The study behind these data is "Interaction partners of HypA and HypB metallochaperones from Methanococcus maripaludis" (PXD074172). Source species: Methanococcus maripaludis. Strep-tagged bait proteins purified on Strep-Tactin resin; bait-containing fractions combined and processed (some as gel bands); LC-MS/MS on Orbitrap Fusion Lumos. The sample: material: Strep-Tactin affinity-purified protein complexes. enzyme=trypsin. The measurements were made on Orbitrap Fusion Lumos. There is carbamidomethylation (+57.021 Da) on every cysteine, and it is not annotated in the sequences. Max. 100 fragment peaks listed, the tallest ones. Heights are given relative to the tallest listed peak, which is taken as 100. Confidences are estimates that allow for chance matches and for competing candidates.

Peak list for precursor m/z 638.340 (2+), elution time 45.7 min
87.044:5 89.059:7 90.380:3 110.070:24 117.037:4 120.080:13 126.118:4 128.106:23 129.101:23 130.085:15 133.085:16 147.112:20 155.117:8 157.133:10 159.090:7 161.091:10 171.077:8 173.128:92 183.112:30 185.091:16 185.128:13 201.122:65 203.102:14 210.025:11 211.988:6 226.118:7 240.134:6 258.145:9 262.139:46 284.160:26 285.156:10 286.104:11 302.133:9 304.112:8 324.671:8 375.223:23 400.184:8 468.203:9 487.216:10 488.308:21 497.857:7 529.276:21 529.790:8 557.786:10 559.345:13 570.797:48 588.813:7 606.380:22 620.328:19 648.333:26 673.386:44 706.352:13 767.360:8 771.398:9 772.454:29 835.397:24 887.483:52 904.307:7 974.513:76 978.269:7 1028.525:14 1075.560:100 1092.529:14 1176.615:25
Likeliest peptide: VTTSDVNALIDK (99%)
Intensity explained: 65%; Bonds covered: 11 of 11; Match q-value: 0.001; Neutral mass: 1274.665 Da; Order not fixed by the main ion series: none
Annotation: 147.11: y1, 262.14: y2, 375.22: y3, 488.31: y4, 559.35: y5, 673.39: y6, 772.45: y7, 887.48: y8, 974.51: y9, 1075.56: y10, 1176.62: y11, 588.81: y11^2, 201.12: b2, 129.10: y1-18, 130.09: y1-17, 529.28: y10-18^2, 183.11: b2-18, 284.16: b3-18, 173.13: a2, 157.13: internal AL-28, 185.09: internal TT-18, 185.13: internal AL, 203.10: internal TT, 285.16: internal VNA, 286.10: internal TSD-18, 302.13: internal SDV, 304.11: internal TSD, 400.18: internal DVNA